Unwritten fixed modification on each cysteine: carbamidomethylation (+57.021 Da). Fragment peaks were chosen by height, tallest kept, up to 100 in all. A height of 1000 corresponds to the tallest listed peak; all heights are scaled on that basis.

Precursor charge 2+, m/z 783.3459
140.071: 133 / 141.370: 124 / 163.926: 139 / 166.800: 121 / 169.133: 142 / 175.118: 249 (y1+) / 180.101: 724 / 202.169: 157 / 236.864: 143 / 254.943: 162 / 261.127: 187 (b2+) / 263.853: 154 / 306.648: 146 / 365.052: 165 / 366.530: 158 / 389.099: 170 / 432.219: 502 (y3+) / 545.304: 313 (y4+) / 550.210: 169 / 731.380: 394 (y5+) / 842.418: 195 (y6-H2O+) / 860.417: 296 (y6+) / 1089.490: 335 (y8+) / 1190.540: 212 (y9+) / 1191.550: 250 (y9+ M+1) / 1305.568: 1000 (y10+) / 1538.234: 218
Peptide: IM[+15.9949]DTNDEWIQER
Certainty: high
Formula: C65H100N18O25S
Explained intensity: 57%
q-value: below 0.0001
Taxon: Flavobacterium johnsoniae

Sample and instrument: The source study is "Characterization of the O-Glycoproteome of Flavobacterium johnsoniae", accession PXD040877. Source organism: Flavobacterium johnsoniae UW101. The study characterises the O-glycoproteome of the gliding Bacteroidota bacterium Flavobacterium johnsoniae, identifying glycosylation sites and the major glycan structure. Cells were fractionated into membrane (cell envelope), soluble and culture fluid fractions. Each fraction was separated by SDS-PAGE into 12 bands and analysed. Recorded for this sample: strain: UW101; extract: SDS-PAGE gel bands, trypsin digest. For digestion, trypsin was used. Recorded on Orbitrap Fusion Lumos.